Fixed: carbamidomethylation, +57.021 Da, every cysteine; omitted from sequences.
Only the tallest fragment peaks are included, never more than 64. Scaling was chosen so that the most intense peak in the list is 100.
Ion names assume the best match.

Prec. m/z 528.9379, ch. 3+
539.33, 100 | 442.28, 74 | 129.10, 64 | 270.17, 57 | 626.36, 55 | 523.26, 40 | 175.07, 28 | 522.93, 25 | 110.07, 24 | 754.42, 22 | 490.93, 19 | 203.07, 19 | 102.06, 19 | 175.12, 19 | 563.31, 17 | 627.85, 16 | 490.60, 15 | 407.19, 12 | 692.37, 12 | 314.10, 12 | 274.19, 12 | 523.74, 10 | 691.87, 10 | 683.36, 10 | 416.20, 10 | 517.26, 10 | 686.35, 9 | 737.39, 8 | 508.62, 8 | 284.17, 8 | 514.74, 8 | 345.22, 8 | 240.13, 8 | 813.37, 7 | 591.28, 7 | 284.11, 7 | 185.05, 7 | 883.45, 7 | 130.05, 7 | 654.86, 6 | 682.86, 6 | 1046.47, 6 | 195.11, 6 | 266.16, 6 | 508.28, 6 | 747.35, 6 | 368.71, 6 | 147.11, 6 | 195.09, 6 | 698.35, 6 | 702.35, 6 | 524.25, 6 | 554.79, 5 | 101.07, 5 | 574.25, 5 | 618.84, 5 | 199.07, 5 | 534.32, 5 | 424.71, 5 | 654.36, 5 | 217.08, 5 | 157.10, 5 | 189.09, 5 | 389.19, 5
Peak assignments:
m/z 175.12: y1 +R
m/z 345.22: y3 +GL
m/z 442.28: y4 +P
m/z 539.33: y5 +P
m/z 270.17: y5 2+
m/z 626.36: y6 +S
m/z 754.42: y7 +Q
m/z 563.31: y10 2+ +NKE
m/z 691.87: y12 2+ +EK
m/z 490.60: y13 3+ +S
m/z 203.07: b2 +DS
m/z 574.25: b5 +EKN
m/z 702.35: b6 +K
m/z 416.20: b7 2+ +E
m/z 1046.47: b9 +QS
m/z 523.74: b9 2+
m/z 737.39: y7-NH3
m/z 368.71: y7-H2O 2+
m/z 554.79: y10-NH3 2+
m/z 618.84: y11-NH3 2+
m/z 682.86: y12-H2O 2+
m/z 683.36: y12-NH3 2+
m/z 185.05: b2-H2O
m/z 314.10: b3-H2O
m/z 813.37: b7-H2O
m/z 407.19: b7-H2O 2+
m/z 514.74: b9-H2O 2+
m/z 175.07: a2
m/z 522.93: precursor-H2O 3+
m/z 523.26: precursor-NH3 3+
m/z 189.09: SE-CO internal
m/z 195.11: PP internal
m/z 199.07: SE-H2O internal
m/z 217.08: SE internal
m/z 101.07: immonium Q
m/z 102.06: immonium E
m/z 490.93: y13 3+ M+1
m/z 692.37: y12 2+ M+1
Ranking:
1. DSEKNKEQSPPGLR: very strong
Elemental formula: C65H109N21O25; Calculated monoisotopic mass: 1583.7903 Da; Precursor error: +1.0 ppm; Share of listed intensity explained: 73%; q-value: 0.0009; Measured neutral mass: 1583.792 Da

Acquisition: Source species: Homo sapiens. The protease used was trypsin. MS/MS acquired on Orbitrap Fusion Lumos.